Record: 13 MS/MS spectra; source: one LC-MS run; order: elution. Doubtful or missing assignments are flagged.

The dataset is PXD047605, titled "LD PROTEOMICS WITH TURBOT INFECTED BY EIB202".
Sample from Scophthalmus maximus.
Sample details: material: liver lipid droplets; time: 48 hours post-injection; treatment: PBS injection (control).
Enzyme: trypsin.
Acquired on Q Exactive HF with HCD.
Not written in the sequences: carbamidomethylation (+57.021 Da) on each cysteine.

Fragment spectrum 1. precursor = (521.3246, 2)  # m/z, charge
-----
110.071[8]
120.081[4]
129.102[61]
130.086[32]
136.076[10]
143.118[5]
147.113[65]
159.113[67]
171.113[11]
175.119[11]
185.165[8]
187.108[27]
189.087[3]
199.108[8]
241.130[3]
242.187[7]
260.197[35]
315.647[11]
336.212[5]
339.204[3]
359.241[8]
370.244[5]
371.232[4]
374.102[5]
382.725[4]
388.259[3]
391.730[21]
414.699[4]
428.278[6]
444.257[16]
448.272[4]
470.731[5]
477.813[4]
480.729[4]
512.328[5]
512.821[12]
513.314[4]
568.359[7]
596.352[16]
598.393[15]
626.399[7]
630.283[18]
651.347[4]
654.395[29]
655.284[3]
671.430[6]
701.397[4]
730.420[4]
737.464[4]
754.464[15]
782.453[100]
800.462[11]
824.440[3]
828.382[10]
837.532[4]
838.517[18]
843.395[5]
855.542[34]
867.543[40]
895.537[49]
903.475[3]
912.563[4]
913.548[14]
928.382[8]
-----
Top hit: SVTRPLQLK
Match probability: 0.90
Alternatives: none
Measured neutral mass: 1040.635 Da
Labelled peaks: [(129.102, "y1-H2O"), (130.086, "y1-NH3"), (147.113, "y1"), (159.113, "a2"), (187.108, "b2"), (242.187, "y2-H2O"), (260.197, "y2"), (339.204, "int PLQ"), (370.244, "y3-H2O"), (371.232, "y3-NH3"), (382.725, "b7-H2O 2+"), (388.259, "y3"), (391.730, "b7 2+"), (428.278, "y7 2+"), (444.257, "b4"), (448.272, "b8 2+"), (477.813, "y8 2+"), (598.393, "y5"), (626.399, "a6"), (654.395, "b6"), (737.464, "y6-NH3"), (782.453, "b7"), (837.532, "y7-H2O"), (838.517, "y7-NH3"), (855.542, "y7"), (867.543, "a8"), (895.537, "b8")]

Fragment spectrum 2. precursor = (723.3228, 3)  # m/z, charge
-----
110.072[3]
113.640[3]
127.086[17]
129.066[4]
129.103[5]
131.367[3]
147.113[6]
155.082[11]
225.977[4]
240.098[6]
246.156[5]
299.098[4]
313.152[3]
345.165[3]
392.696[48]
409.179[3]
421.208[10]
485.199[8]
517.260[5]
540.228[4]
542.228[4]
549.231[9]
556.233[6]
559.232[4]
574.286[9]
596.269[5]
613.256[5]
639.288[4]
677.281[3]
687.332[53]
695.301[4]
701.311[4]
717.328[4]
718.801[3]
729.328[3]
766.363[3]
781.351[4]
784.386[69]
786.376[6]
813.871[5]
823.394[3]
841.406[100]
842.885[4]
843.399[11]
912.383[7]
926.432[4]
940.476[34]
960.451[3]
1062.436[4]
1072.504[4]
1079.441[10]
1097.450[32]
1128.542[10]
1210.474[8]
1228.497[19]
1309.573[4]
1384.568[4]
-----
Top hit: GDSGPAGPSGEQGMVGPP(+15.99)GPSGEK
Match probability: 0.98
Alternatives: none
Source protein: Collagen, type I, alpha 2 (COL1A2, A0A8D3AQV8) | Organism: Scophthalmus maximus | Measured neutral mass: 2166.947 Da
Labelled peaks: [(127.086, "int GP-CO"), (129.066, "int AG"), (129.103, "y1-H2O"), (147.113, "y1"), (155.082, "int GP"), (299.098, "b4-H2O"), (313.152, "int SGPA"), (392.696, "y8 2+"), (421.208, "y9 2+"), (485.199, "b6"), (517.260, "y5"), (542.228, "b7"), (556.233, "int PSGEQG"), (574.286, "y6"), (687.332, "y7"), (717.328, "precursor-H2O 3+"), (784.386, "y8"), (813.871, "y17 2+"), (823.394, "y9-H2O"), (841.406, "y9"), (926.432, "y20 2+"), (940.476, "y10"), (1079.441, "b13-H2O"), (1097.450, "b13"), (1128.542, "y12"), (1210.474, "b14-H2O"), (1228.497, "b14"), (1384.568, "b16")]

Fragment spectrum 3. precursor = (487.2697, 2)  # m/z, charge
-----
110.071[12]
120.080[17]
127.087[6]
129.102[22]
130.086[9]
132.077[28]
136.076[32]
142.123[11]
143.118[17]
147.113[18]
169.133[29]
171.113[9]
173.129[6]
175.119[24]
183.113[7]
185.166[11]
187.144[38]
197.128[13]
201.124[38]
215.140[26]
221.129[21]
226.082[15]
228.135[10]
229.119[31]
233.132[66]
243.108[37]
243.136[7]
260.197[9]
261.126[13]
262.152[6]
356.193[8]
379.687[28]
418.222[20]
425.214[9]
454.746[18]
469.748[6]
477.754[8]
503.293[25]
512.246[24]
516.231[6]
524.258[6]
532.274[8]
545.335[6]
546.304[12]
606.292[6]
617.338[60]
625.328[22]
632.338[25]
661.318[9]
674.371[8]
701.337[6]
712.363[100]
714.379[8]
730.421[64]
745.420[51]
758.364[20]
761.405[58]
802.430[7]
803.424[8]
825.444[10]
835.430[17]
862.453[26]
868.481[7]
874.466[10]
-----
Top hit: VELEGAISR
Match probability: 0.90
Alternatives: none
Measured neutral mass: 972.525 Da
Labelled peaks: [(175.119, "y1"), (201.124, "a2"), (229.119, "b2"), (262.152, "y2"), (503.293, "y5"), (632.338, "y6"), (745.420, "y7"), (874.466, "y8")]
Likely also present: M(+15.99)ISLSYSR [z=2] - b2 261.126, y3 425.214, y4 512.246, y5 625.328, y6 712.363, y7 825.444

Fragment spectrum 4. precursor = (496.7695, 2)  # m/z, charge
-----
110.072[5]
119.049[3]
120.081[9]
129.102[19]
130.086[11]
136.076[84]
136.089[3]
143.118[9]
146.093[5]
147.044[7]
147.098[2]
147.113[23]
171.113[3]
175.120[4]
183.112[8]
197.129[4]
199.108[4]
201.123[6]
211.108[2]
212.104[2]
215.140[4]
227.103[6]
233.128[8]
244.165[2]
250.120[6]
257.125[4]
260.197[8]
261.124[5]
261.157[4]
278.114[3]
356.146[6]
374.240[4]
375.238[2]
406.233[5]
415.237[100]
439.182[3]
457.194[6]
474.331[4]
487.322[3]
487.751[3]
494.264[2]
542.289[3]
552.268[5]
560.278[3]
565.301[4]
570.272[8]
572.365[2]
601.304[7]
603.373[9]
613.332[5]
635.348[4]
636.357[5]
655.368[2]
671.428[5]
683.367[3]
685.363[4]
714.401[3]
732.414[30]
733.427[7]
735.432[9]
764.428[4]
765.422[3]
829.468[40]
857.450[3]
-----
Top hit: YPEETILK
Match probability: 0.95
Alternatives: none
Measured neutral mass: 991.524 Da
Labelled peaks: [(129.102, "y1-H2O"), (130.086, "y1-NH3"), (136.076, "Y immonium"), (147.113, "y1"), (197.129, "int TI-H2O"), (199.108, "int PE-CO"), (215.140, "int TI"), (227.103, "int PE"), (233.128, "a2"), (260.197, "y2"), (261.124, "b2"), (356.146, "int PEE"), (406.233, "y7-H2O 2+"), (415.237, "y7 2+"), (457.194, "int PEET"), (474.331, "y4"), (603.373, "y5"), (683.367, "int PEETIL"), (714.401, "y6-H2O"), (732.414, "y6"), (829.468, "y7")]

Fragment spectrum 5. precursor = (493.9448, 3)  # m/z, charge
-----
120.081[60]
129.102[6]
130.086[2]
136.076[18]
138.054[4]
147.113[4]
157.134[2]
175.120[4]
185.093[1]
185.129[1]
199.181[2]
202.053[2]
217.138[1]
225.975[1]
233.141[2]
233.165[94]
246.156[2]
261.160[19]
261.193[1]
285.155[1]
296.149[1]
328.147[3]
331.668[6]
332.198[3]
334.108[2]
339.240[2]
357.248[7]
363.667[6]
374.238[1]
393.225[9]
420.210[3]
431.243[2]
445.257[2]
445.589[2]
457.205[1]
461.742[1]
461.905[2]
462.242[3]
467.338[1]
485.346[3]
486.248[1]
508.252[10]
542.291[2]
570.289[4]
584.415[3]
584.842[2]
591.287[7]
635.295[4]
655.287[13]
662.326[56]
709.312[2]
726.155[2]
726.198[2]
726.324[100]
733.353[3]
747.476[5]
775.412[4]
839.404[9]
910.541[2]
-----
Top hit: no confident match
Measured neutral mass: 1478.813 Da
Seems to contain ions of: FIAM(+15.99)DFAR [z=2] - y1 175.120, y2 246.156, b2 261.160, b3 332.198, y3 393.225, y4 508.252, y5 655.287, y6 726.324, y7 839.404

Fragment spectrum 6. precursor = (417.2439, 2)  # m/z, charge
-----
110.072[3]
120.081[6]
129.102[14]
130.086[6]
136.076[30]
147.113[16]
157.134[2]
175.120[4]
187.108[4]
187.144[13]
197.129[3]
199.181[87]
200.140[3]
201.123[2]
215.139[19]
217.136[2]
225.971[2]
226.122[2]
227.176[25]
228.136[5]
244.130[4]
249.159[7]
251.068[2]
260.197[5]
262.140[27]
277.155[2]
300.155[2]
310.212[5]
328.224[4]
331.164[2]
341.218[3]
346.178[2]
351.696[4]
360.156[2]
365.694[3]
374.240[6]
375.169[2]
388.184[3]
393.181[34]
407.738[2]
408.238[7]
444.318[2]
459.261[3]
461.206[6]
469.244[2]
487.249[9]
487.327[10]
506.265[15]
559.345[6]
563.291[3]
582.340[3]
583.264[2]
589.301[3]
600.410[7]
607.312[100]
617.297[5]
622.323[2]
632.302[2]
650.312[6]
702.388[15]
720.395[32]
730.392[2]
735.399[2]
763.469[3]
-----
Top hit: LLTLMDK
Match probability: 0.95
Alternatives: none
Measured neutral mass: 832.473 Da
Labelled peaks: [(129.102, "y1-H2O"), (130.086, "y1-NH3"), (147.113, "y1"), (187.144, "int LT-CO"), (197.129, "int LT-H2O"), (199.181, "a2"), (215.139, "int LT"), (227.176, "b2"), (244.130, "y2-H2O"), (262.140, "y2"), (310.212, "b3-H2O"), (328.224, "b3"), (346.178, "int TLM"), (351.696, "y6-H2O 2+"), (375.169, "y3-H2O"), (393.181, "y3"), (408.238, "precursor-H2O 2+"), (459.261, "int LTLM"), (461.206, "int TLMD"), (506.265, "y4"), (589.301, "y5-H2O"), (607.312, "y5"), (702.388, "y6-H2O"), (720.395, "y6")]

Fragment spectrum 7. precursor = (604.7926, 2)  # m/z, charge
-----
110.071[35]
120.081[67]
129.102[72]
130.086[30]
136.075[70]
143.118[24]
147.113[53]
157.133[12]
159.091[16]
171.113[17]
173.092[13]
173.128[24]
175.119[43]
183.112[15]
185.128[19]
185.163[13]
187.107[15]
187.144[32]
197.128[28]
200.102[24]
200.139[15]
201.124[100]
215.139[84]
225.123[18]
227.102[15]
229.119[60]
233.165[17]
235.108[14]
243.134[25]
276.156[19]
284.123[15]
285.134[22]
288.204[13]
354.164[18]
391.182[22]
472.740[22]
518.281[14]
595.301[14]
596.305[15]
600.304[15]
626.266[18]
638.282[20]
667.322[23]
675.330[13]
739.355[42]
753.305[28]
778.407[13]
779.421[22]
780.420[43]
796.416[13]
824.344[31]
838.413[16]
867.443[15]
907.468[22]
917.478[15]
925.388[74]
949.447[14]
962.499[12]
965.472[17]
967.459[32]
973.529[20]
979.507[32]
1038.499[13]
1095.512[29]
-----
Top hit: LGITADFGDDGK
Match probability: 0.95
Alternatives: none
Measured neutral mass: 1207.571 Da
Labelled peaks: [(120.081, "F immonium"), (129.102, "y1-H2O"), (130.086, "y1-NH3"), (143.118, "a2"), (147.113, "y1"), (171.113, "b2"), (187.107, "y2-NH3"), (638.282, "y6"), (753.305, "y7"), (824.344, "y8"), (925.388, "y9"), (1095.512, "y11")]

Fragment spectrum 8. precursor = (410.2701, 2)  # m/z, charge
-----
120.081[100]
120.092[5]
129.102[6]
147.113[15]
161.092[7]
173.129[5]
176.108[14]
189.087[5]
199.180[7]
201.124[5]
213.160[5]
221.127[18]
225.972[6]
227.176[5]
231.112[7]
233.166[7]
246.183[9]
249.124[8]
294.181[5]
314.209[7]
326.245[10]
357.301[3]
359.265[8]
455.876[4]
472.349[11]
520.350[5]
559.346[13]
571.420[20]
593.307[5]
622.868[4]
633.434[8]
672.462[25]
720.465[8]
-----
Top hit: FTVLLVK
Match probability: 0.98
Alternatives: none
Measured neutral mass: 818.526 Da
Labelled peaks: [(120.081, "F immonium"), (129.102, "y1-H2O"), (147.113, "y1"), (173.129, "int TV-CO"), (199.180, "int LL-CO"), (201.124, "int TV"), (213.160, "int VL"), (221.127, "a2"), (227.176, "int LL"), (231.112, "b2-H2O"), (246.183, "y2"), (249.124, "b2"), (314.209, "int TVL"), (326.245, "int VLL"), (359.265, "y3"), (472.349, "y4"), (571.420, "y5"), (672.462, "y6")]

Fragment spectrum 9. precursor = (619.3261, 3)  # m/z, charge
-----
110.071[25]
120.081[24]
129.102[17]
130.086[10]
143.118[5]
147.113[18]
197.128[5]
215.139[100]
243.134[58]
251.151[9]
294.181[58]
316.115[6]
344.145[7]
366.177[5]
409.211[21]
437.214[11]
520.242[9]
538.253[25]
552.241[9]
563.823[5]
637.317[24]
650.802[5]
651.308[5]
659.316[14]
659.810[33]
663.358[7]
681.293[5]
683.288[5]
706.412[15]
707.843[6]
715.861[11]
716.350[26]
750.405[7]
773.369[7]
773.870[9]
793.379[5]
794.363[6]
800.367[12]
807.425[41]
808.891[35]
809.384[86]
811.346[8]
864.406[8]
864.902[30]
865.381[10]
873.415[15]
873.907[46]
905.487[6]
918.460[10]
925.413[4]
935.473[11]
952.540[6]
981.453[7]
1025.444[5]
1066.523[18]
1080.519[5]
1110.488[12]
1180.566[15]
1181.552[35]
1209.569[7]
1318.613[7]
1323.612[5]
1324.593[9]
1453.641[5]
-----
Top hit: no confident match
Measured neutral mass: 1854.956 Da
Seems to contain ions of: LEADLHNMQGLVEDFK [z=3] - y1 147.113, b2 243.134, y2 294.181, y3 409.211, y4 538.253, y5 637.317, y6 750.405, b7 793.379, y7 807.425, y9 1066.523, y10 1180.566

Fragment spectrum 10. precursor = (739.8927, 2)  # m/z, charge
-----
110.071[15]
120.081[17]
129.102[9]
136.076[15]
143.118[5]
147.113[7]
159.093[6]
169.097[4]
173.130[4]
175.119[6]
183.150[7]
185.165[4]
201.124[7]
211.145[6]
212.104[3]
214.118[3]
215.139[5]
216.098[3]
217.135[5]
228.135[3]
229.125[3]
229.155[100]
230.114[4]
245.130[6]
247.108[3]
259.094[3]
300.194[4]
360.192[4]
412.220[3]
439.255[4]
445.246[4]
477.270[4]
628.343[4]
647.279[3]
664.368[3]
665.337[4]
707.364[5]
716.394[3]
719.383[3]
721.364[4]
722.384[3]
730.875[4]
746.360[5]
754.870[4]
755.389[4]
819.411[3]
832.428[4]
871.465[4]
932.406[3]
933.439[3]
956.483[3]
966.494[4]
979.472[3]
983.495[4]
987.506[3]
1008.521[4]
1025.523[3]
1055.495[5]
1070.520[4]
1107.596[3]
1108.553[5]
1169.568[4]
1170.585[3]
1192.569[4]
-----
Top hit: EELVTSIVDM(+15.99)AKK
Match probability: 0.55
Alternatives: none
Measured neutral mass: 1477.771 Da
Labelled peaks: [(147.113, "y1"), (259.094, "b2"), (445.246, "y8-H2O 2+"), (707.364, "y6"), (730.875, "precursor-H2O 2+"), (871.465, "b8"), (1008.521, "y9"), (1107.596, "y10")]

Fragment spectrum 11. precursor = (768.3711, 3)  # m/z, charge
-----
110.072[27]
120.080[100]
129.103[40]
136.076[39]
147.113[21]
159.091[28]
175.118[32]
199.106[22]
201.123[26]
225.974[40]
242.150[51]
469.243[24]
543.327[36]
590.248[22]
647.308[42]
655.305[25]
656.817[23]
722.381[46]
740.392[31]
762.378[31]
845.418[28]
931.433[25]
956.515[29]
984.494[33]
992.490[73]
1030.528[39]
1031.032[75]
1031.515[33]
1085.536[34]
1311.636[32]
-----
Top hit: KLDCQVTFPETFDFSEIAR
Match probability: 0.90
Alternatives: none
Measured neutral mass: 2302.091 Da
Labelled peaks: [(120.080, "F immonium"), (175.118, "y1"), (201.123, "int VT"), (590.248, "int PETFD"), (647.308, "y11-H2O 2+"), (722.381, "y6"), (762.378, "precursor-H2O 3+"), (845.418, "b7"), (984.494, "y8"), (992.490, "b8"), (1085.536, "y9"), (1311.636, "y11")]

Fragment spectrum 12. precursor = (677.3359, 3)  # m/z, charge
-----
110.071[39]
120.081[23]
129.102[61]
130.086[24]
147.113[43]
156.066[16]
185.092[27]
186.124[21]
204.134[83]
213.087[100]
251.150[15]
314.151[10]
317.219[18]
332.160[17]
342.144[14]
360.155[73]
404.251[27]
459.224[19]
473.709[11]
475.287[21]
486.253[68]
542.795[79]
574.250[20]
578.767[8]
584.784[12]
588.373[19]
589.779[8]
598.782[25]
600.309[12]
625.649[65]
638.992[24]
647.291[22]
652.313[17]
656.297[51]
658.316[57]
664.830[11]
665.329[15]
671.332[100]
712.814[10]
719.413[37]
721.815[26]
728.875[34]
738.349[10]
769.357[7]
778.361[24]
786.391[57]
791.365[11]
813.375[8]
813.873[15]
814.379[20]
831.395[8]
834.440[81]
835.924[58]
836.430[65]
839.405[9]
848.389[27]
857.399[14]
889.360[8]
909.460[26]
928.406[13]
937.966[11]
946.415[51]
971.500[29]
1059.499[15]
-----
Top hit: AVEHHSLTHGGSEANVSIGK
Match probability: 0.80
Alternatives: none
Measured neutral mass: 2028.986 Da
Labelled peaks: [(110.071, "H immonium"), (129.102, "y1-H2O"), (130.086, "y1-NH3"), (147.113, "y1"), (186.124, "y2-H2O"), (204.134, "y2"), (317.219, "y3"), (404.251, "y4"), (671.332, "precursor-H2O 3+"), (728.875, "y15 2+"), (848.389, "b17-H2O 2+"), (857.399, "b17 2+")]

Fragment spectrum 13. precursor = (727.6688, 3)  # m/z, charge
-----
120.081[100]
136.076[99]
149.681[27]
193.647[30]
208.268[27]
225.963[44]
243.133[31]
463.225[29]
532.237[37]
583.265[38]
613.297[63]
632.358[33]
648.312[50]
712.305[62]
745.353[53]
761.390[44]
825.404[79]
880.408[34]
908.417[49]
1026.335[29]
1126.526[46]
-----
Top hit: unidentified
Measured neutral mass: 2179.985 Da